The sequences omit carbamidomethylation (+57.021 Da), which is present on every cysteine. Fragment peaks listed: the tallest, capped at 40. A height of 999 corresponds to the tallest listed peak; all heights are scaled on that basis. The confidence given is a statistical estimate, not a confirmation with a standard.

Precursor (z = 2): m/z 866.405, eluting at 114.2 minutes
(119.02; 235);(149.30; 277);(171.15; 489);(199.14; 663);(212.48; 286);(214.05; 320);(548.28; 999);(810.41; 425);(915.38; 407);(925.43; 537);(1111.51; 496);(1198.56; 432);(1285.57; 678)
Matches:
* VVTM[+15.9949]SSWDYVSTGQR: 99%
Monoisotopic mass: 1730.7934 Da; Bonds covered: 7 of 14; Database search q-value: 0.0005; Measured neutral mass: 1730.795 Da; Peptide ends: one end was not made by the enzyme
Assigned peaks:
mz,ion
171.15,a2
199.14,b2
548.28,y5
810.41,y7
925.43,y8
1111.51,y9
1198.56,y10
1285.57,y11

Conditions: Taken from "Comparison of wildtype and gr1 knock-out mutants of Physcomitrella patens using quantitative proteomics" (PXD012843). Source species: Physcomitrium patens. The study asks how loss of the plastid/mitochondrial glutathione reductase GR1 affects the moss proteome and redox balance. Wild-type background (redox sensor line) and gr1 knockout protonema were metabolically labelled with 15N and mixed, under low light or after 1 h of high light, with one label swap per light condition. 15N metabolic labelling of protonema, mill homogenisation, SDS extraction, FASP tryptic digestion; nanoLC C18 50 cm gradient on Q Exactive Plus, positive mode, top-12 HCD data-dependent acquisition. Experimental condition: material: protonema; treatment: low light; mixed genotypes: wild type background (plastid roGFP2 sensor line) and gr1 knockout. The digesting enzyme was trypsin. Fragmentation technique: HCD.